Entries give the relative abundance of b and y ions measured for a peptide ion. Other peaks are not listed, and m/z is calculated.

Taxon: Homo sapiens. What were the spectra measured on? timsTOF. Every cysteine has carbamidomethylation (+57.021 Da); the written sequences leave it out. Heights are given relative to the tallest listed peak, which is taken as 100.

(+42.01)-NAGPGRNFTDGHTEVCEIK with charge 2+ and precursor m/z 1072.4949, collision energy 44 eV
856.406 8 b8
1015.488 15 y8
1072.481 35 b10
1072.509 100 y9
1129.502 7 b11

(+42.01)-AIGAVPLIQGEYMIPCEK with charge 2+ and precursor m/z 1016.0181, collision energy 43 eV
284.160 22 b3
355.198 40 b4
436.186 29 y3
454.266 77 b5
533.239 100 y4
551.319 21 b6
646.323 36 y5
664.403 11 b7
777.363 27 y6
777.487 22 b8
905.545 30 b9
962.567 17 b10
1091.609 11 b11
1126.491 13 y9
1254.549 10 y10
1254.673 30 b12
1367.633 14 y11
1385.713 14 b13
1498.797 21 b14
1577.770 29 y13

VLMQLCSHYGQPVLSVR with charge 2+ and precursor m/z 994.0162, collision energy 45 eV
474.303 100 y4
670.425 72 y6
745.374 40 b6
798.483 52 y7
855.505 60 y8
969.464 65 b8
1018.568 49 y9
1132.528 65 b9

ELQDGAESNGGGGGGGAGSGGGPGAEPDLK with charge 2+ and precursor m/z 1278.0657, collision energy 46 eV
260.197 100 y2
472.277 45 y4
486.219 44 b4
601.319 44 y5
614.278 29 b6
672.356 38 y6
743.321 40 b7
826.430 18 y8
883.452 40 y9
940.473 35 y10
1269.607 43 y15
1343.546 37 b16

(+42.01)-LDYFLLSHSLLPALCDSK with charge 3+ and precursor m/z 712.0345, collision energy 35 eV
234.145 60 y2
271.129 29 b2
395.692 44 y7(2+)
434.192 37 b3
452.234 20 y8(2+)
509.202 21 y4
516.263 50 b8(2+)
581.261 49 b4
616.322 21 b10(2+)
620.821 12 y11(2+)
622.286 15 y5
664.337 29 y12(2+)
672.864 11 b11(2+)
693.324 20 y6
694.345 16 b5
720.879 42 y13(2+)
721.390 24 b12(2+)
777.421 14 y14(2+)
790.376 100 y7
807.429 33 b6
850.956 77 y15(2+)
903.460 21 y8
932.487 44 y16(2+)
990.001 31 y17(2+)
1016.544 17 y9
1031.520 20 b8
1103.577 28 y10
1231.636 31 b10
1240.635 17 y11
1344.720 11 b11
1512.810 12 b13

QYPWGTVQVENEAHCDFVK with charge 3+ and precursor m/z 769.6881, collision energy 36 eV
292.129 48 b2
389.182 34 b3
393.250 43 y3
438.705 68 y7(2+)
560.248 55 y9(2+)
575.261 28 b4
624.769 37 y10(2+)
632.283 36 b5
668.307 14 y5
674.304 65 y11(2+)
738.333 27 y12(2+)
787.867 54 y13(2+)
805.366 67 y6
838.391 53 y14(2+)
866.902 100 y15(2+)
876.403 51 y7
959.941 38 y16(2+)
960.457 43 b8
1005.446 22 y8
1008.468 95 y17(2+)
1059.526 17 b9
1119.489 33 y9
1248.531 34 y10
1475.658 22 y12

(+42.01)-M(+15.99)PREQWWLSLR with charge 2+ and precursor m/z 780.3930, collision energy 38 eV
375.235 100 y3
572.250 81 b4
700.308 46 b5
860.478 37 y6
988.536 42 y7
1185.551 72 b8
1273.680 50 y9

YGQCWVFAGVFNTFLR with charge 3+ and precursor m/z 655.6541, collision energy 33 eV
288.203 60 y2
399.219 92 y6(2+)
435.271 20 y3
536.319 62 y4
650.362 75 y5
695.261 23 b5
794.329 55 b6
797.430 41 y6
896.499 41 y7
953.520 100 y8
1024.557 77 y9
1168.524 42 b10
1171.626 73 y10

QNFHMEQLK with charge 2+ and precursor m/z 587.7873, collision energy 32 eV
243.109 100 b2
260.197 31 y2
388.255 48 y3
517.298 44 y4
527.236 47 b4
648.339 68 y5
658.277 22 b5
785.397 24 y6
787.319 49 b6
915.378 27 b7
932.466 66 y7
1028.462 35 b8
1046.509 40 y8

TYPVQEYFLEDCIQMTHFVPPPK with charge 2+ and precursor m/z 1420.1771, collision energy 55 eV
341.218 41 y3
438.271 100 y4
461.239 77 b4
537.340 30 y5
821.467 70 y7
1385.626 36 b11
1454.728 60 y12
1569.755 29 y13